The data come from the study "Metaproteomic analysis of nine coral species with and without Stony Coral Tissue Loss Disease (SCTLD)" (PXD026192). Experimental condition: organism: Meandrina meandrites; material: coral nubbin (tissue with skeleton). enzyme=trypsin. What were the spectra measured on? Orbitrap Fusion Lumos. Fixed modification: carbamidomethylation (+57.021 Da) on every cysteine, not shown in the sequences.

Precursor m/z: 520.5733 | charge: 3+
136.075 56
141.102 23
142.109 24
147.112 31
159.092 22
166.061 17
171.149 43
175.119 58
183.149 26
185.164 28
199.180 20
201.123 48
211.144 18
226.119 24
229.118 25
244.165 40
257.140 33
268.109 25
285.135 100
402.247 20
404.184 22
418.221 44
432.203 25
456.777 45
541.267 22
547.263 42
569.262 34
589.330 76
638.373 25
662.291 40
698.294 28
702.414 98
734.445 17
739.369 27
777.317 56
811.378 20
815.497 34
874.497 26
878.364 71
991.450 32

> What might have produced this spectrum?
FHFHLTDDEGWR (near certain)

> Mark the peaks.
175.119 is y(1)+, 418.221 is y(3)+, 547.263 is y(4)+, 662.291 is y(5)+, 777.317 is y(6)+, 878.364 is y(7)+, 991.450 is y(8)+, 285.135 is b(2)+, 432.203 is b(3)+, 569.262 is b(4)+, 257.140 is a(2)+, 541.267 is a(4)+, 159.092 is imm W

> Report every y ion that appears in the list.
y1, y3, y4, y5, y6, y7 and y8.

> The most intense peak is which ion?
Ion: b(2)+. m/z: 285.135. Corresponds to the first 2 residues (FH), charge 1+.

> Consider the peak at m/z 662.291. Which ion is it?
The ion observed at m/z 662.291 is y(5)+. It represents the last 5 residues (DEGWR), charge 1+.